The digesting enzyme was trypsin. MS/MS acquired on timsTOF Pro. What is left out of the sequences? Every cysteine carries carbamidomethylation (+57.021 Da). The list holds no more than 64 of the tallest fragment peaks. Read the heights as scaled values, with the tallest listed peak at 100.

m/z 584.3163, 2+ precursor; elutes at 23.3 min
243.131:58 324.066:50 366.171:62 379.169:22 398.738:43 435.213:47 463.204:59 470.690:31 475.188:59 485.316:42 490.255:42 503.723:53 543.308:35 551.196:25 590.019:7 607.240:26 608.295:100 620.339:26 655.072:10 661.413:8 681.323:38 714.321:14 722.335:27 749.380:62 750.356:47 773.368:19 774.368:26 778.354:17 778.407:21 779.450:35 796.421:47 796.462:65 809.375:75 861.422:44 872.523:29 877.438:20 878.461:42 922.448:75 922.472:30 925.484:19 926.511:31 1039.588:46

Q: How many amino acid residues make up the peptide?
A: A total of 10 residues.

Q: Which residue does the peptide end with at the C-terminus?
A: Lysine, i.e. K.

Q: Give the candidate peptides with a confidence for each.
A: ELEHVNSIVK, probability 98%

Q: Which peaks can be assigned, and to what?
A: 243.131 is b2 | 398.738 is y7++ | 543.308 is y5-NH3 | 608.295 is b5 | 722.335 is b6 | 779.450 is y7-NH3 | 796.462 is y7 | 809.375 is b7 | 922.472 is b8

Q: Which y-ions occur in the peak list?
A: y7.

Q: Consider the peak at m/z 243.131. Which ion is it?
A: Assignment for m/z 243.131: b2, i.e. the first 2 residues (EL), charge 1+.

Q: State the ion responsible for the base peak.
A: The ion b5 gives the peak at m/z 608.295; it corresponds to the first 5 residues (ELEHV), charge 1+.